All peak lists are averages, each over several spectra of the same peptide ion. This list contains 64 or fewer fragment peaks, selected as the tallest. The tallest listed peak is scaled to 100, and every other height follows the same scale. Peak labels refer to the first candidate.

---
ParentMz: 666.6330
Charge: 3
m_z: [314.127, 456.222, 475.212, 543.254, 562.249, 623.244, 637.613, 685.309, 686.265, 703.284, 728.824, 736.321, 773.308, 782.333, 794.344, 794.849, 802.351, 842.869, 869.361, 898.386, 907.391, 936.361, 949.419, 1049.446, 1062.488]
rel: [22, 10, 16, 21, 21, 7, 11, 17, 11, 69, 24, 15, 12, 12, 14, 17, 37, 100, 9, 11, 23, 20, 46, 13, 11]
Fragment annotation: 314.13 -> b3 | 456.22 -> y4 | 475.21 -> y8++ | 543.25 -> y5 | 562.25 -> y15+++ | 623.24 -> int PMSGSY | 637.61 -> y17+++ | 685.31 -> y12++ | 686.27 -> b7 | 703.28 -> y6 | 728.82 -> y13++ | 773.31 -> b8 | 794.34 -> y14++ | 794.85 -> y14++ M+1 | 802.35 -> y7 | 842.87 -> y15++ | 898.39 -> y16-H2O++ | 907.39 -> y16++ | 936.36 -> b9 | 949.42 -> y8 | 1049.45 -> b10
Peptide matches:
1. SPEPMSGSYIFVC[Carbamidomethyl]SHGSR (confidence 99%)
PTMs: carbamidomethylation on C13 | Molecular formula: C85H128N24O28S2 | Calculated monoisotopic mass: 1996.8771 Da | Explained intensity: 92% | Residues whose order the peaks leave open: H15-R18

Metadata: The biological material was derived from Zea mays. Fragmentation = CID.